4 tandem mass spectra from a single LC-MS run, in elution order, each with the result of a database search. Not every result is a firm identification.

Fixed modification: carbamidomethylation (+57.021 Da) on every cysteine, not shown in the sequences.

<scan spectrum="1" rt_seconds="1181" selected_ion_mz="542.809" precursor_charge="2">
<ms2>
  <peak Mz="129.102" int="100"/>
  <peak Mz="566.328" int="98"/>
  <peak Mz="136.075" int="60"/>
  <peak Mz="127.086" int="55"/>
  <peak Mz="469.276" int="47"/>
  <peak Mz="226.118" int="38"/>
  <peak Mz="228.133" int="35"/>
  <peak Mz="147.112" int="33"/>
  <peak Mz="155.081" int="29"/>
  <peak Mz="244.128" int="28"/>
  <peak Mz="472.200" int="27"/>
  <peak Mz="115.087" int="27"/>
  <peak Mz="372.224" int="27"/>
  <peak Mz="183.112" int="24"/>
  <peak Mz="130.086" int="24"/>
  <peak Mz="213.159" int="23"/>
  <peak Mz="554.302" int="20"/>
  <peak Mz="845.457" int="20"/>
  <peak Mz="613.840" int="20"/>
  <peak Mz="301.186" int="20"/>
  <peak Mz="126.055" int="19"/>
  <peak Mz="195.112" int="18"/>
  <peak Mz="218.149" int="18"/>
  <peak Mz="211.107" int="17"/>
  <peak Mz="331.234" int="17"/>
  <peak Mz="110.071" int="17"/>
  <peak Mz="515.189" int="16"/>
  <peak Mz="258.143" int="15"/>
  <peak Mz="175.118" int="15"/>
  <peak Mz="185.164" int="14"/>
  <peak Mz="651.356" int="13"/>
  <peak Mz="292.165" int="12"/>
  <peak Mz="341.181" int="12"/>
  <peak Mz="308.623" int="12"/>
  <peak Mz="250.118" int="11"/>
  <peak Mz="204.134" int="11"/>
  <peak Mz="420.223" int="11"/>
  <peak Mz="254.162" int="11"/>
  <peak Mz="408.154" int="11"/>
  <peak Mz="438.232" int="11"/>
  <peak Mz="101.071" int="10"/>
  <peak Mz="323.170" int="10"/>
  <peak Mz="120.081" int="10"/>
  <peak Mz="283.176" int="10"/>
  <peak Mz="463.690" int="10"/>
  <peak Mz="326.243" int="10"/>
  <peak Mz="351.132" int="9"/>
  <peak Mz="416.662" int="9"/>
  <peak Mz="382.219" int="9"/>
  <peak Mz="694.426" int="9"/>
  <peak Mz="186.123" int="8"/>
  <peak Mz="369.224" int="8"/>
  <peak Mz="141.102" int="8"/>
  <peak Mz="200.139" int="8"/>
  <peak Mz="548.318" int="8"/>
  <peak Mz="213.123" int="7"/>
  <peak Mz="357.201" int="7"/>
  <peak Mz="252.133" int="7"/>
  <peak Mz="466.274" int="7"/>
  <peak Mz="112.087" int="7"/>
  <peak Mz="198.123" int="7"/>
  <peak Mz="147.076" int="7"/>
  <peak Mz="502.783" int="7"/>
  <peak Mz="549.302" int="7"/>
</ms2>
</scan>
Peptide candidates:
* LNYKPPPQK | 99%
Elemental formula: C51H81N13O13; Monoisotopic mass: 1083.6077 Da; Intensity explained: 43%; Organism: Homo sapiens; Neutral mass: 1083.603 Da; Residues whose order the peaks leave open: L1-N2, P7-Q8
Annotated peaks:
101.07,immonium Q
129.10,y_1-H2O
130.09,y_1-NH3
136.08,immonium Y
147.11,y_1
200.14,a_2
211.11,b_2-NH3
228.13,b_2
258.14,y_2-NH3
292.17,PPP internal
323.17,PPQ internal
357.20,b_6++
372.22,y_3
420.22,PPPQ internal
469.28,y_4
549.30,y_5-NH3
566.33,y_5
694.43,y_6

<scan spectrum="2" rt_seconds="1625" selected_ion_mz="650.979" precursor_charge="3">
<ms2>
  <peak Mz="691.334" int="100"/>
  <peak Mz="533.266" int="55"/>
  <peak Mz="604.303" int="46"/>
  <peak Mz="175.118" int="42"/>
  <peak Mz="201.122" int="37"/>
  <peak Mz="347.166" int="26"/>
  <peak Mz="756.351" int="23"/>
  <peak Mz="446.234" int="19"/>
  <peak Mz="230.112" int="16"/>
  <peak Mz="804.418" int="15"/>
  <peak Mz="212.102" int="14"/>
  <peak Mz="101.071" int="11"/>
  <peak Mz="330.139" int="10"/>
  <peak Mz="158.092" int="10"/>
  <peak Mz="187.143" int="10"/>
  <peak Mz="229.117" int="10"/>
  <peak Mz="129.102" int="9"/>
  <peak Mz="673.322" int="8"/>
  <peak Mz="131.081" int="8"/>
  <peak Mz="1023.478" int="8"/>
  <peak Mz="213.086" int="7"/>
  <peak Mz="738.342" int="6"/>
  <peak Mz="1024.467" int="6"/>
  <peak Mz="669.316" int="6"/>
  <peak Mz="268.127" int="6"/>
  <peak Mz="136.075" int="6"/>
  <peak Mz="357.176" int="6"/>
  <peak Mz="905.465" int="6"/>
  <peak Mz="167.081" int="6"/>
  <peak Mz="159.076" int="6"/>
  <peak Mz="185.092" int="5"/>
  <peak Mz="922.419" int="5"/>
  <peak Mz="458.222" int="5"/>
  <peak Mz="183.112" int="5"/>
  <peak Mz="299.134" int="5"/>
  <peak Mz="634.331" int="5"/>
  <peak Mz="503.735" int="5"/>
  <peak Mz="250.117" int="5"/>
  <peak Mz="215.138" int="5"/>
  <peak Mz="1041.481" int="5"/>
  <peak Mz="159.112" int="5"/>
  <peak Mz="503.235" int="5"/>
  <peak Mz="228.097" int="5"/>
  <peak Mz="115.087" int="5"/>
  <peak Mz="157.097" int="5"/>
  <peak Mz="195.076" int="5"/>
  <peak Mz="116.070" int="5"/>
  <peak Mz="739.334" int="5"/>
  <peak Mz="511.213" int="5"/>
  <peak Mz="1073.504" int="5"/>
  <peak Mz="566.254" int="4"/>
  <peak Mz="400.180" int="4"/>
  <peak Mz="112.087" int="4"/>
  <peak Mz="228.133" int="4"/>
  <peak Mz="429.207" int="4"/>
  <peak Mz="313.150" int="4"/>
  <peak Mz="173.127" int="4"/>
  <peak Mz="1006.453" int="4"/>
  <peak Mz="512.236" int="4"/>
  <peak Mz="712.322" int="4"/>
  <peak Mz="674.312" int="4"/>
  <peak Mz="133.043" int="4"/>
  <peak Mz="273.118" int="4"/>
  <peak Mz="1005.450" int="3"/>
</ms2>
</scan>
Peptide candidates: no confident match
Neutral mass: 1949.915 Da

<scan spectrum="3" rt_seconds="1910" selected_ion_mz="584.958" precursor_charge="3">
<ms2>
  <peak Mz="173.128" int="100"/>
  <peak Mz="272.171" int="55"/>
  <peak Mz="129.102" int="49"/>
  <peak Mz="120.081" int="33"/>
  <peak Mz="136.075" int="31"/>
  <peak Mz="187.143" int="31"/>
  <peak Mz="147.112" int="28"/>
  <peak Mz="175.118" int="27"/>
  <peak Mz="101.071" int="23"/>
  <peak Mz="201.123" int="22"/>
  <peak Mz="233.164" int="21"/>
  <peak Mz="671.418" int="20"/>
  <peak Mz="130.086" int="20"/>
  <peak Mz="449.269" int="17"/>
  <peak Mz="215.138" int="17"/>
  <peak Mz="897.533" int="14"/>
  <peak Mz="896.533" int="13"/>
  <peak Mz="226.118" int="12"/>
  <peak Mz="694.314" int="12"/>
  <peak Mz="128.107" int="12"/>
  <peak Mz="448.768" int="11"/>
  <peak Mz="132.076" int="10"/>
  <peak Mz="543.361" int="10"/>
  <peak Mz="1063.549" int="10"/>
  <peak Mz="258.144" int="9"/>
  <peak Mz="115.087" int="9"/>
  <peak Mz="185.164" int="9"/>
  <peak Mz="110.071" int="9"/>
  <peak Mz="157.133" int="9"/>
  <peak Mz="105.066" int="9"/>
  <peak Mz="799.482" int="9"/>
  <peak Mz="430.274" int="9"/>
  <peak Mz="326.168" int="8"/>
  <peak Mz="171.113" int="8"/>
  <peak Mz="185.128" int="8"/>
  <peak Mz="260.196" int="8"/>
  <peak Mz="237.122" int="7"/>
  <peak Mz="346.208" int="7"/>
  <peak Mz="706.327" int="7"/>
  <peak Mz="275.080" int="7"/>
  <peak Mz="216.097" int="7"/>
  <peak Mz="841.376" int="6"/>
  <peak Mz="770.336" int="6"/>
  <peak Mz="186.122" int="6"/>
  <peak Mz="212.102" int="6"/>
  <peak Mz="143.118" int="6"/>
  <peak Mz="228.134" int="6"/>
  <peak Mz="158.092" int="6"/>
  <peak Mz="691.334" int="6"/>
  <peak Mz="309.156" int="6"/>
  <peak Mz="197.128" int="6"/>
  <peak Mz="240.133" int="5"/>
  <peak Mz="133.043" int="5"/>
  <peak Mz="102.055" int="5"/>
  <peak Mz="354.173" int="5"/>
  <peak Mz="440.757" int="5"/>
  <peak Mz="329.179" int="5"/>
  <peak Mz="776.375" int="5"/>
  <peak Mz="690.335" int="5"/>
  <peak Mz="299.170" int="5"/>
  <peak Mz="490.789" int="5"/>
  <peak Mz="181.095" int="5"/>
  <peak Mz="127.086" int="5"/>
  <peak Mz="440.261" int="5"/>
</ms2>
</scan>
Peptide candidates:
* LSTLEYDGEEISGLAR | 55%
Neutral mass: 1751.852 Da
Annotated peaks:
102.06,immonium E
136.08,immonium Y
158.09,y_1-NH3
173.13,a_2
175.12,y_1
201.12,b_2
240.13,ISG-H2O internal
258.14,ISG internal
329.18,SGLA internal

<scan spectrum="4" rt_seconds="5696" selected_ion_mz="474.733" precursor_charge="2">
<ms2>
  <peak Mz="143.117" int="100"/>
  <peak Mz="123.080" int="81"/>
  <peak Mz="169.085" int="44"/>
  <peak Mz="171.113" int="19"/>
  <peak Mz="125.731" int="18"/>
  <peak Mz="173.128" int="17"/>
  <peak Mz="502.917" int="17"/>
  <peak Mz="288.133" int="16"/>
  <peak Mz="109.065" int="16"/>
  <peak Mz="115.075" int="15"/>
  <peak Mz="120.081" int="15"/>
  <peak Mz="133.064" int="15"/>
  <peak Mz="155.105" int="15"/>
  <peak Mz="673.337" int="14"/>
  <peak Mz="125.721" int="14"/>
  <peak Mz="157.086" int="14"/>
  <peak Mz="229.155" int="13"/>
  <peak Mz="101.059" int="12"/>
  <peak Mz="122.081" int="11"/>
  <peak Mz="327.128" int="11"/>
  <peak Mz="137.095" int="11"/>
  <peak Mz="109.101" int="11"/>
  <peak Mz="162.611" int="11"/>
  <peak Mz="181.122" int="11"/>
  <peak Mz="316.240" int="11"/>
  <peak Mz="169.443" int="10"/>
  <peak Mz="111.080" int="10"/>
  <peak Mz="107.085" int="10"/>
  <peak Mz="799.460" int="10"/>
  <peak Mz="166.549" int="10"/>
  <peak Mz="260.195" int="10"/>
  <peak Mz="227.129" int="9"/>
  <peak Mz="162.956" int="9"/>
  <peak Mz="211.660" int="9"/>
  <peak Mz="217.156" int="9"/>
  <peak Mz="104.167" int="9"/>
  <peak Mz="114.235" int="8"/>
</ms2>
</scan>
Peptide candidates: none found
Neutral mass: 947.451 Da

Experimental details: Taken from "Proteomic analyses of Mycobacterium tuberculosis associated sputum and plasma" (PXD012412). The study covers Mycobacterium tuberculosis and Homo sapiens. Sample conditions: extract: FASP tryptic digest. The digest was prepared with trypsin. The peptide ions were fragmented by HCD; the mass spectrometer was Q Exactive.